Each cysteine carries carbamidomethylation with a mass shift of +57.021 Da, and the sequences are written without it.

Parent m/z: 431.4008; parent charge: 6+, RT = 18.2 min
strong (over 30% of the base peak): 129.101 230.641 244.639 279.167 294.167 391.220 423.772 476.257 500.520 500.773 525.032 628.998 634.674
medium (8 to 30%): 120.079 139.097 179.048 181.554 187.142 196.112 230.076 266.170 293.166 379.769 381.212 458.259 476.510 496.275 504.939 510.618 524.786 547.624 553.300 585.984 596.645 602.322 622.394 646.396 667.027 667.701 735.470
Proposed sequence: RHPPPPPFQNQQRPPRRGHRQ
Match confidence: highly likely
Mods: none; Chemical formula: C112H175N45O27; Theoretical neutral mass: 2582.3704 Da; Mass error: -3.6 ppm; Share of listed intensity explained: 33%; Cleavages seen: 8 of 20; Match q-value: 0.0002; Protein match: Proline-rich protein 4 (PRR4, Q16378); Protein positions: 81-101; Taxon: Homo sapiens; Order taken from the database: R1-H2, N10-Q21
Peak identities:
mz,ion
120.079,immonium F
196.112,b3++
244.639,b4++
266.170,a2
293.166,b5++
294.167,b2
381.212,b7-H2O++
391.220,b3
510.618,y12+++
553.300,y13+++
602.322,y14+++
634.674,y15+++
667.027,y16+++

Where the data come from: Source organism: Homo sapiens. Endogenous (native) tear fluid peptides were profiled to characterise circulating O-glycopeptides and how O-glycan proximity affects proteolytic cleavage. Tear fluid from two individual donors and one pooled sample was analysed label-free without enzymatic digestion. Sample conditions: material: tear fluid; extract: endogenous peptides (10 kDa filtrate). The peptides went into the measurement without being digested by a protease. Peptides were fragmented with HCD and the spectra were recorded on Orbitrap Eclipse.